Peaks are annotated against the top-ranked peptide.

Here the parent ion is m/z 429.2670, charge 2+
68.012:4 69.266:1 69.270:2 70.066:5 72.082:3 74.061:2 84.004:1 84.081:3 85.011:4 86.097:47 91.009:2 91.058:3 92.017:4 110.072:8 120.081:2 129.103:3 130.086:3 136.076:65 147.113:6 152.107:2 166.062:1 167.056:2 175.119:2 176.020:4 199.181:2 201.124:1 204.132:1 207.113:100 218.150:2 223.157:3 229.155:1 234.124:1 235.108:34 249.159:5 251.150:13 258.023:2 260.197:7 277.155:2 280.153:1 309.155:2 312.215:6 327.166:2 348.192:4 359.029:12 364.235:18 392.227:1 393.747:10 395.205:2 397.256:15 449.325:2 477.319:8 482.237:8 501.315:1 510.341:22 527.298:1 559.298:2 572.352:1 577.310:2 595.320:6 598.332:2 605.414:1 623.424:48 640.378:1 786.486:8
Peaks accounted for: {"147.113": "y1+ +K", "260.197": "y2+ +L", "397.256": "y3+ +H", "510.341": "y4+ +L", "623.424": "y5+ +L", "312.215": "y5++", "786.486": "y6+ +Y", "393.747": "y6++", "235.108": "b2+ +AY", "348.192": "b3+ +L", "598.332": "b5+ +LH", "129.103": "y1-H2O+", "130.086": "y1-NH3+", "207.113": "a2+", "223.157": "int. LH-CO", "249.159": "int. YL-CO", "251.150": "int. LH", "277.155": "int. YL", "364.235": "int. LLH", "477.319": "int. LLHL", "527.298": "int. YLLH", "84.081": "imm K-NH3", "86.097": "imm L/I", "110.072": "imm H", "136.076": "imm Y"}
Candidates:
1. AYLLHLK 99%
Chemical formula: C42H68N10O9; Calculated monoisotopic mass: 856.5171 Da; Explained intensity: 82%; Cleavages seen: 6 of 6; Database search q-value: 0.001; Protein's organism: Pristionchus pacificus; Measured neutral mass: 856.519 Da

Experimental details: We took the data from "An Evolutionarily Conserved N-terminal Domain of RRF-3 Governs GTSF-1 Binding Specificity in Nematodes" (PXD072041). Species in the dataset: Caenorhabditis briggsae and Pristionchus pacificus. Experimental condition: material: whole animals (gravid adults); genotype: wild type; treatment: IgG control (rabbit IgG); time: adult; extract: immunoprecipitation. Enzyme used for proteolysis: trypsin. Spectra were recorded on Q Exactive Plus using HCD fragmentation.